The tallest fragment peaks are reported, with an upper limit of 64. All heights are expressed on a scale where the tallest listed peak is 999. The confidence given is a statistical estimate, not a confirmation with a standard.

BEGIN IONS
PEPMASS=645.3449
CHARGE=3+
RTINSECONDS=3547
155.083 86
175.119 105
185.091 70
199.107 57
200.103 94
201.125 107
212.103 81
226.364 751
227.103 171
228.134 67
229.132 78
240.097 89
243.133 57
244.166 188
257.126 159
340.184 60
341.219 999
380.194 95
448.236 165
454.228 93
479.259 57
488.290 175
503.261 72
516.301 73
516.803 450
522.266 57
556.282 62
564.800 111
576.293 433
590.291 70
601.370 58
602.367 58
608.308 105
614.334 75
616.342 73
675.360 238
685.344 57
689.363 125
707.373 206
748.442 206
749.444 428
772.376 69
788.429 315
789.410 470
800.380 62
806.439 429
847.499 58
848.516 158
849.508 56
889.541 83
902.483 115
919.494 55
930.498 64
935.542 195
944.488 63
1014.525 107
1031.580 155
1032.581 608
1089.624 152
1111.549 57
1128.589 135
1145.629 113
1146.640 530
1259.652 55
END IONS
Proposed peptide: EVLEHVVPELNVQC[Carbamidomethyl]LR
How sure: very high, 98%
Chemical formula: C84H140N24O26S
Calculated mass: 1933.0091 Da
Mass error: +1.9 ppm
Explained intensity: 35%
Bond coverage: 9 of 15
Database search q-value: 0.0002
From protein: Signal-induced proliferation-associated 1-like protein 1 (SIPA1L1, O43166)
Protein's organism: Homo sapiens
Measured neutral mass: 1933.013 Da
Residues whose order the peaks leave open: E1-H5, P8-E9, C14-L15
Interpreted peaks: 175.119 is y1, 448.236 is y3, 576.293 is y4, 675.360 is y5, 789.410 is y6, 902.483 is y7, 1128.589 is y9, 564.800 is y9++, 614.334 is y10++, 608.308 is b5, 707.373 is b6, 806.439 is b7, 1145.629 is b10, 1259.652 is b11, 772.376 is y6-NH3, 1111.549 is y9-NH3, 556.282 is y9-NH3++, 590.291 is b5-H2O, 689.363 is b6-H2O, 788.429 is b7-H2O, 1014.525 is b9-H2O, 201.125 is a2, 380.194 is int LEH, 454.228 is int PELN

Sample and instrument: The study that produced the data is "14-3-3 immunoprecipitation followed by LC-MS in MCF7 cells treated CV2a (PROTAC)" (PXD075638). Derived from Homo sapiens. Sample details: strain: MCF7; material: cells; extract: pan-14-3-3 immunoprecipitation. enzyme=trypsin. The instrument in this experiment was Orbitrap Exploris 480; ions were fragmented by HCD.